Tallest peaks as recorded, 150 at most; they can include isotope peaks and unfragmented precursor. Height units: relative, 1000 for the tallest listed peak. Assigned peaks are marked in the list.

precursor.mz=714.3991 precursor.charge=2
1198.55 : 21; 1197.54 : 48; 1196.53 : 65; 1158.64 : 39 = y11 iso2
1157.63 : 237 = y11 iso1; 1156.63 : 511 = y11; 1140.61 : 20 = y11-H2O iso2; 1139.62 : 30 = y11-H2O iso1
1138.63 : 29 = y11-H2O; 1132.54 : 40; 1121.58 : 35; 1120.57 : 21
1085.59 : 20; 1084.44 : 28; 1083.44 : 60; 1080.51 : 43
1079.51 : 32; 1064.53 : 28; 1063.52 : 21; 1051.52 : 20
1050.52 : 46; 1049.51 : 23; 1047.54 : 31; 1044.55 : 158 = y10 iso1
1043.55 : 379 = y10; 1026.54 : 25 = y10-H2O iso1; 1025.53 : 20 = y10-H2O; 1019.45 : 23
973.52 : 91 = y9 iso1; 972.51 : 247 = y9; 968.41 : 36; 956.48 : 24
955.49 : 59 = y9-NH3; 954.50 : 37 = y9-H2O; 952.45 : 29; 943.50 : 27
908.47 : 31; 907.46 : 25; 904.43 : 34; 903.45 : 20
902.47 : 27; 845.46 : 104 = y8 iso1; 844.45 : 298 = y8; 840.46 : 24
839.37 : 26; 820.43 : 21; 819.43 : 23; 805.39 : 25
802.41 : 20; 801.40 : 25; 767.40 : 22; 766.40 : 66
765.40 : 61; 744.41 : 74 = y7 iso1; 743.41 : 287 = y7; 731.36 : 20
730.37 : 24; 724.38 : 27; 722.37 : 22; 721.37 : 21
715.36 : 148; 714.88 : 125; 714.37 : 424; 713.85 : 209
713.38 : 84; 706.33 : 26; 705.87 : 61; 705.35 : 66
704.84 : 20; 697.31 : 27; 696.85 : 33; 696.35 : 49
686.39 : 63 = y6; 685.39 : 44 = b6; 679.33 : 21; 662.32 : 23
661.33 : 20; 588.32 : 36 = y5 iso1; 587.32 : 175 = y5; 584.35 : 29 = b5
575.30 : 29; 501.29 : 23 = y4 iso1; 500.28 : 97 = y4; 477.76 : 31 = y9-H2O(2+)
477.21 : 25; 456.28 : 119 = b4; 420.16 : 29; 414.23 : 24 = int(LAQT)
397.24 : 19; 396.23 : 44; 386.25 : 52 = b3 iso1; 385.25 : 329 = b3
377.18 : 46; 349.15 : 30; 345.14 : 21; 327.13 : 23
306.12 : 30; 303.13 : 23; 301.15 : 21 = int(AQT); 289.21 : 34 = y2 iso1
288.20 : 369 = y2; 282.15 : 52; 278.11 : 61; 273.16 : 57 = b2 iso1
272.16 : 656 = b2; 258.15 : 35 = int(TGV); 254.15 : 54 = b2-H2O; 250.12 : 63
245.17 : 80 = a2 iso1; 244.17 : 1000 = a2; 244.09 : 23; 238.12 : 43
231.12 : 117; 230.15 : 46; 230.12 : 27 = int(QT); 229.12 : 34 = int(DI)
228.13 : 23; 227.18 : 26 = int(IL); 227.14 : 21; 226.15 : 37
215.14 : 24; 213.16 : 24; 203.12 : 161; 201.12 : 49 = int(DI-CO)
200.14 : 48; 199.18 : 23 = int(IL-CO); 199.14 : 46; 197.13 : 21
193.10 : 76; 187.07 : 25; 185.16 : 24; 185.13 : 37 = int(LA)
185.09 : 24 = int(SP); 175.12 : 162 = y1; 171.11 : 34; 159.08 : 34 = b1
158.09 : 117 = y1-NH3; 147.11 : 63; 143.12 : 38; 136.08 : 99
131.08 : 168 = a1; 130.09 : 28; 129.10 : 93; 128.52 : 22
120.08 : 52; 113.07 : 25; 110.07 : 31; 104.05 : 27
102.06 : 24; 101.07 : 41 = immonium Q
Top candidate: [Carbamidomethyl]-TILAQTGVSPDIR, medium
Measured neutral mass: 1426.784 Da

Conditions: Recorded for this sample: organism: Synechococcus; treatment: cyanophage infection. The peptides result from digestion with trypsin. Fragmentation: HCD; instrument: Q Exactive.